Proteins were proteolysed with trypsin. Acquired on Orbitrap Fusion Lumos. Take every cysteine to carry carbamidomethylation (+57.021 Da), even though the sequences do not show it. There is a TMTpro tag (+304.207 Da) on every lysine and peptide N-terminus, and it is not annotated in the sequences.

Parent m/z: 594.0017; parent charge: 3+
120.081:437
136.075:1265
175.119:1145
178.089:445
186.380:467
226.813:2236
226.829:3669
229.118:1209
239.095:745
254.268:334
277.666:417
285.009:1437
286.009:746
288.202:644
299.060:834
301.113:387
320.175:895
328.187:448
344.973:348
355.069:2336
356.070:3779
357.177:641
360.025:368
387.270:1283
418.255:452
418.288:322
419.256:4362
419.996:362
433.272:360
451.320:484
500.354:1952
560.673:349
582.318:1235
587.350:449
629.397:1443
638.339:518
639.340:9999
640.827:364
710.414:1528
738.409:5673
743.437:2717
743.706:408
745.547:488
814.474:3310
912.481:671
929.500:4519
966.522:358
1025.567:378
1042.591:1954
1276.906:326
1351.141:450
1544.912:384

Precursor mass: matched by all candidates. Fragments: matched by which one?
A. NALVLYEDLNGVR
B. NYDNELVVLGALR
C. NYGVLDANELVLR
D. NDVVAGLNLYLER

Answer: C, NYGVLDANELVLR. Ion types: b and y; matched: 2 for A, 4 for B, 14 for C and 2 for D.

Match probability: 0.99
Fragment matches: {"b3": 639.340, "b4": 738.409, "y8": 929.500, "b1": 419.256, "y7": 814.474, "y6": 743.437, "y9": 1042.591, "y4": 500.354, "a4": 710.414, "y5": 629.397, "y3": 387.270, "immonium Y": 136.075, "b2": 582.318, "internal LD": 229.118, "y1": 175.119, "y8-NH3": 912.481, "y2": 288.202, "internal NEL": 357.177, "internal VLD": 328.187, "internal DAN": 301.113, "y9-NH3": 1025.567, "b6": 966.522}